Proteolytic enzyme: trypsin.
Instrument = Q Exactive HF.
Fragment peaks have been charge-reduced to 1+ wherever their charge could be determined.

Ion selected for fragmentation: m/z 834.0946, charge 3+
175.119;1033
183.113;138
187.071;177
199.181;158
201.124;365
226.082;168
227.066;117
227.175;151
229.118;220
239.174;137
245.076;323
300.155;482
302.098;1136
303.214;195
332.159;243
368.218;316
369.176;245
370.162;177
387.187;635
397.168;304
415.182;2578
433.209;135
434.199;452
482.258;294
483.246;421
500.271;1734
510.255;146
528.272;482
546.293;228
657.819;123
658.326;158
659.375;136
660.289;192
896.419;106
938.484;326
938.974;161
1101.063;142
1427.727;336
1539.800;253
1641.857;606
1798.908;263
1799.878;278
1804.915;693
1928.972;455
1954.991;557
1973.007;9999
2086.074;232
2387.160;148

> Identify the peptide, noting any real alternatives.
{"LGEDIPAYTLIATQTPRPESGDR": "99%"}

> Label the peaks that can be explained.
175.119 y1, 187.071 GE internal, 199.181 LI-CO internal, 201.124 DI-CO internal, 227.066 ED-H2O internal, 227.175 LI internal, 229.118 DI internal, 245.076 ED internal, 300.155 b3, 302.098 GED internal, 332.159 PAY internal, 387.187 a4, 397.168 b4-H2O, 415.182 b4, 433.209 PAYT internal, 434.199 y4, 500.271 a5, 510.255 b5-H2O, 528.272 b5, 546.293 PAYTL internal, 657.819 y12++, 658.326 y12++ isotope, 659.375 PAYTLI internal, 660.289 y6, 896.419 y8-NH3, 938.484 y17++, 1101.063 y20++, 1427.727 y13, 1641.857 y15, 1804.915 y16, 1954.991 y18-H2O, 1973.007 y18, 2086.074 y19, 2387.160 y22

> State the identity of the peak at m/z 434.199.
m/z 434.199 is assigned as y4, that is, the last 4 residues (SGDR), charge 1+.